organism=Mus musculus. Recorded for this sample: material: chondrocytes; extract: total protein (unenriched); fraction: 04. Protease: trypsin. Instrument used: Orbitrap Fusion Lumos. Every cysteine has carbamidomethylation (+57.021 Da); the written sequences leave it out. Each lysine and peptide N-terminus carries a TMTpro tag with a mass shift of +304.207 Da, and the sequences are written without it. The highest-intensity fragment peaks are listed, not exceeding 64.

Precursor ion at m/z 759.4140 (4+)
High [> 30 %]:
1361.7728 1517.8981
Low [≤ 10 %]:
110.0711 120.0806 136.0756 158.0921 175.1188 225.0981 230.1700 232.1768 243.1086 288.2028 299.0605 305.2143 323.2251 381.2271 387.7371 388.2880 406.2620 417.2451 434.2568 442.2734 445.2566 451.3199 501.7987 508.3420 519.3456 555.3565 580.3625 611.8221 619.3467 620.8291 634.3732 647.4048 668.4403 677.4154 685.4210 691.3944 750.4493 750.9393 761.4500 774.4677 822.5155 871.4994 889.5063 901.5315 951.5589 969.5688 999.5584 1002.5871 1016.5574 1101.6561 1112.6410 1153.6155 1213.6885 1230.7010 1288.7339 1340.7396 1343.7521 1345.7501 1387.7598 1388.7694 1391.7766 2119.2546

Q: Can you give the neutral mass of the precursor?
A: The calculation (m/z − 1.00728) × 4 returns 3033.627 Da.

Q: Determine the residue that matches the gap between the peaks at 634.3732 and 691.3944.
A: The gap is 57.0212, which matches glycine (G), residue mass 57.0215.

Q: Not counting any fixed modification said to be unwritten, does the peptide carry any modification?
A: No modifications to list.

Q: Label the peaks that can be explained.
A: {"y4": 774.4677, "y1": 451.3199, "b7": 1016.5574, "intact tag": 305.2143, "imm H": 110.0711, "b4": 691.3944, "a1": 406.2620, "y3": 677.4154, "b1": 434.2568, "a2": 519.3456, "b8": 1153.6155, "b3": 634.3732, "imm Y": 136.0756, "y2": 580.3625, "y6 2+": 685.4210, "b9-H2O 2+": 611.8221, "y4 2+": 387.7371, "b9 2+": 620.8291, "imm F": 120.0806, "b6": 901.5315}

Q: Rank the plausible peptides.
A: ELSGPIDHSYFDKYPPEK
Probability correct: 0.99
Another precursor seems to contribute: TLQNQLVELR, charge 2, m/z 759.45; its peaks: y1 175.1188, y2 288.2028, y3 417.2451, b3 647.4048, b4 761.4500, y7 871.4994, b5 889.5063, y8 999.5584, b6 1002.5871, b7 1101.6561, y9 1112.6410, b8 1230.7010